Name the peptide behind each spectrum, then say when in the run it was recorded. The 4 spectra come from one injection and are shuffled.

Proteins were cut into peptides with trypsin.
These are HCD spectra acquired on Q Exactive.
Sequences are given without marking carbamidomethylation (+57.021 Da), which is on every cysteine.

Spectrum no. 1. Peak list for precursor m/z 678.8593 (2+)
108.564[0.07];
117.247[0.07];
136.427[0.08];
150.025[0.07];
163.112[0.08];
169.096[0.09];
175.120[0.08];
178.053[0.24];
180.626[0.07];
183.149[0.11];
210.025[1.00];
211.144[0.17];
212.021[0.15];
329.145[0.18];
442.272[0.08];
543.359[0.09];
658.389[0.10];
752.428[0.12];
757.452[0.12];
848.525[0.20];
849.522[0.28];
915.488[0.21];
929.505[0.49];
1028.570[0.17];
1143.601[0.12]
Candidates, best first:
1) GGVDVGDVDALALR: 0.85
2) GGVDVGDVDALAIR: 0.15
Ion assignments (top candidate): 175.120 y1+, 329.145 b4+, 543.359 y5+, 658.389 y6+, 757.452 y7+, 929.505 y9+, 1028.570 y10+, 1143.601 y11+
Retention time: 51.5 min

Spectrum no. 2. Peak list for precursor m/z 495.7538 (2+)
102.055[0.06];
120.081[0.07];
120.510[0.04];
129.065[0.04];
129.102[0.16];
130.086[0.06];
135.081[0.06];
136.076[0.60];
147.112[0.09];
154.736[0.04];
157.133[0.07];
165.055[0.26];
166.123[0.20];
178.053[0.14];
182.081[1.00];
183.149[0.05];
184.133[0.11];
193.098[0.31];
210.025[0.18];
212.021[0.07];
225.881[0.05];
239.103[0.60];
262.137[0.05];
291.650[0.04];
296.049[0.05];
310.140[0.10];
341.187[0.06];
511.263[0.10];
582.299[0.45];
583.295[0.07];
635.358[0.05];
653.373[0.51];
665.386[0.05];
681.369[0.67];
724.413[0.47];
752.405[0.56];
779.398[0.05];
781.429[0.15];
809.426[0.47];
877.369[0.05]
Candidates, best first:
1) RPGAEAVAGY: 0.99
Ion assignments: 102.055 immonium E, 129.065 int(GA), 136.076 immonium Y, 182.081 y1+, 239.103 y2+, 291.650 b6++, 310.140 y3+, 341.187 b7++, 511.263 b5+, 582.299 b6+, 653.373 a7+, 681.369 b7+, 724.413 a8+, 752.405 b8+, 781.429 a9+, 809.426 b9+
Retention time: 32.7 min

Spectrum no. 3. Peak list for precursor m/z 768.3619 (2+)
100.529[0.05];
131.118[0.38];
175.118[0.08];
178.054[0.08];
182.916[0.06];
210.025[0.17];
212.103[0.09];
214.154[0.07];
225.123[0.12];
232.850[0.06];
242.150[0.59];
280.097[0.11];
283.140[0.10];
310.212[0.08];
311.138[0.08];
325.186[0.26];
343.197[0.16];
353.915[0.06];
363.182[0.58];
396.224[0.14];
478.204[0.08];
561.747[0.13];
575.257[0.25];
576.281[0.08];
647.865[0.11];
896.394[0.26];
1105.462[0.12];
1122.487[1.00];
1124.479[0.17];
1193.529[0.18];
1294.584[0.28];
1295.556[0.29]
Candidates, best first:
1) LQTAPEGTYPN(deam)GMR: 0.99
Ion assignments: 175.118 y1+, 214.154 a2+, 225.123 b2-NH3+, 242.150 b2+, 325.186 b3-H2O+, 343.197 b3+, 363.182 y3+, 396.224 b4-H2O+, 478.204 y4+, 561.747 y10++, 575.257 y5+, 896.394 y8+, 1105.462 y10-NH3+, 1122.487 y10+, 1193.529 y11+, 1294.584 y12+
Retention time: 37.7 min

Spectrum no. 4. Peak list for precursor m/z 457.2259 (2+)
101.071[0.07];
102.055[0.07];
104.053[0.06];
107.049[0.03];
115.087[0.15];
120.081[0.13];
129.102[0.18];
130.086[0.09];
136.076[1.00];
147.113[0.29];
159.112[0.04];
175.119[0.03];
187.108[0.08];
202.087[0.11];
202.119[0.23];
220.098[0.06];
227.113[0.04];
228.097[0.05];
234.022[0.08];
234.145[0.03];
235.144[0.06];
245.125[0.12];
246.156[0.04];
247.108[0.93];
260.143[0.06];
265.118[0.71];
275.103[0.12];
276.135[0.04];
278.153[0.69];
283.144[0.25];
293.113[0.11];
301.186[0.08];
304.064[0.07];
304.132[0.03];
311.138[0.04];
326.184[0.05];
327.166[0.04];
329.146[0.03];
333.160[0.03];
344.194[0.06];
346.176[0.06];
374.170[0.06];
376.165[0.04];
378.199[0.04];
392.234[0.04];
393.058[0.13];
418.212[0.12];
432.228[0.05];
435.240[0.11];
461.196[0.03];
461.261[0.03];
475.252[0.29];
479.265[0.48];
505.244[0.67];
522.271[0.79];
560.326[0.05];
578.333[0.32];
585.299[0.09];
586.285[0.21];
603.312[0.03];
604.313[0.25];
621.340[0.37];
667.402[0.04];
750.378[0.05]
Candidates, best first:
1) EYVSR(cit)MK: 0.90
Ion assignments: 102.055 a1+, 104.053 immonium M, 129.102 y1-H2O+, 130.086 y1-NH3+, 136.076 immonium Y, 147.113 y1+, 159.112 int(VS-CO), 187.108 int(VS), 227.113 int(SR(cit)-H2O), 245.125 int(SR(cit)), 260.143 y2-H2O+, 265.118 a2+, 275.103 b2-H2O+, 278.153 y2+, 293.113 b2+, 326.184 int(VSR(cit)-H2O), 344.194 int(VSR(cit)), 374.170 b3-H2O+, 376.165 int(SR(cit)M), 418.212 y3-NH3+, 435.240 y3+, 505.244 y4-NH3+, 522.271 y4+, 604.313 y5-NH3+, 621.340 y5+
Retention time: 29.8 min